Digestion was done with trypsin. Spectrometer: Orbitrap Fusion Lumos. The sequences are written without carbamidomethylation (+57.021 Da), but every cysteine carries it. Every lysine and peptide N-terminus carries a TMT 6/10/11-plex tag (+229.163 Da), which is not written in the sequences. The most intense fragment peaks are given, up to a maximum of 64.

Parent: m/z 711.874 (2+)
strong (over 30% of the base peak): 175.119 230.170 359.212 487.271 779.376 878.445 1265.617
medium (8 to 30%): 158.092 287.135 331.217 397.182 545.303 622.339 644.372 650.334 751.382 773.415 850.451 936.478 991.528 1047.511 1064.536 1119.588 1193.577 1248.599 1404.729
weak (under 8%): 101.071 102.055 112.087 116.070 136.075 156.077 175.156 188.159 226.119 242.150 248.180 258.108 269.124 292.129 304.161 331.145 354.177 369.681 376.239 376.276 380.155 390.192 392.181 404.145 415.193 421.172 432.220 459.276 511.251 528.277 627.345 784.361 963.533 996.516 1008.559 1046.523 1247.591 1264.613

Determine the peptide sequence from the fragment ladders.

The 2+ precursor ion, m/z 711.874, has neutral mass 1421.733 Da.

y series from the C-terminal end, starting value H2O + H+ (19.018):
y1 175.119: +156.101 = R
y2 304.161: +129.042 = E
y3 432.220: +128.059 = Q
y4 545.303: +113.083 = L/I
y5 644.372: +99.069 = V
y6 773.415: +129.043 = E
y7 936.478: +163.063 = Y
y8 1064.536: +128.058 = Q
Remaining mass between the last y ion and MH+: 358.20 = E with the terminal +229.16

Series: b; read from: N-terminus; start: a proton (1.007):
b1 359.212: +358.205 = E with the terminal +229.16
b2 487.271: +128.059 = Q
b3 650.334: +163.063 = Y
b4 779.376: +129.042 = E
b5 878.445: +99.069 = V
b6 991.528: +113.083 = L/I
b7 1119.588: +128.060 = Q
End of the b ladder to MH+ - H2O: 285.14 = tentatively E + R, or V + W, order unknown

The matched peptide is EQYEVLQER, calculated mass 1421.735 Da. The ladders do not distinguish L from I.

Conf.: 99%
Peak identities: 175.119 is y1, 304.161 is y2, 432.220 is y3, 545.303 is y4, 644.372 is y5, 773.415 is y6, 936.478 is y7, 1064.536 is y8, 359.212 is b1, 487.271 is b2, 650.334 is b3, 779.376 is b4, 878.445 is b5, 991.528 is b6, 1119.588 is b7, 158.092 is y1-NH3, 287.135 is y2-NH3, 415.193 is y3-NH3, 528.277 is y4-NH3, 627.345 is y5-NH3, 1046.523 is y8-H2O, 1047.511 is y8-NH3, 331.217 is a1, 459.276 is a2, 622.339 is a3, 751.382 is a4, 850.451 is a5, 963.533 is a6, 242.150 is internal-LQ, 258.108 is internal-QE, 292.129 is internal-QY, 392.181 is internal-YEV, 421.172 is internal-QYE, 101.071 is immonium Q, 102.055 is immonium E, 112.087 is immonium R-NH3, 136.075 is immonium Y, 230.170 is intact tag